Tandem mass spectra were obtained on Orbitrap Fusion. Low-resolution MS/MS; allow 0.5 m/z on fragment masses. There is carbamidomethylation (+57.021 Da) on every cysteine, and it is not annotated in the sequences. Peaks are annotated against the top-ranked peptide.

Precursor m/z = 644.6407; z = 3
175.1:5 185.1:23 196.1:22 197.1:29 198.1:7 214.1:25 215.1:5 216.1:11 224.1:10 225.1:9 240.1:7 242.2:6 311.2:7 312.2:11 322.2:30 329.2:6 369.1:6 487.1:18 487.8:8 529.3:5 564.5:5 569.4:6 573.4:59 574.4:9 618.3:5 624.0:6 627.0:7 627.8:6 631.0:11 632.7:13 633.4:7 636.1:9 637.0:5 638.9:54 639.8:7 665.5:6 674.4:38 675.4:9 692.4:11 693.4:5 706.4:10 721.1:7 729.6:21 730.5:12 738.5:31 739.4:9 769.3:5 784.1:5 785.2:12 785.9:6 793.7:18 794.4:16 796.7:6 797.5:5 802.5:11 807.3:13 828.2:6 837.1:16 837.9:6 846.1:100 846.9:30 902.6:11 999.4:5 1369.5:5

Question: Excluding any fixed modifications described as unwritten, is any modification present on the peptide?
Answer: Yes, the peptide carries a heavy SILAC label on R10 and a heavy SILAC label on R16.

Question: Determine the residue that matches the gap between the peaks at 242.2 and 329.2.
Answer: The spacing comes out at 87.0. That corresponds to serine (S), residue mass 87.0.

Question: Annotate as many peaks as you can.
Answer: 185.1 y1 +R[Label:13C(6)15N(4)], 322.2 y2 +H, 692.4 y5 +LQE, 807.3 y6 +D, 573.4 y9 2+ +GDR[Label:13C(6)15N(4)], 631.0 y10 2+ +D, 674.4 y11 2+ +S, 738.5 y12 2+ +Q, 802.5 y13 2+ +Q, 846.1 y14 2+ +S, 902.6 y15 2+ +L, 242.2 b2 +QL, 329.2 b3 +S, 665.5 y11-H2O 2+, 837.1 y14-H2O 2+, 224.1 b2-H2O, 311.2 b3-H2O, 312.2 b3-NH3, 769.3 b7-H2O, 214.1 a2, 638.9 precursor-H2O 3+, 693.4 y5 13C

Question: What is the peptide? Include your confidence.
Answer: {"QLSQQSDGDR[Label:13C(6)15N(4)]DLQEHR[Label:13C(6)15N(4)]": "99%"}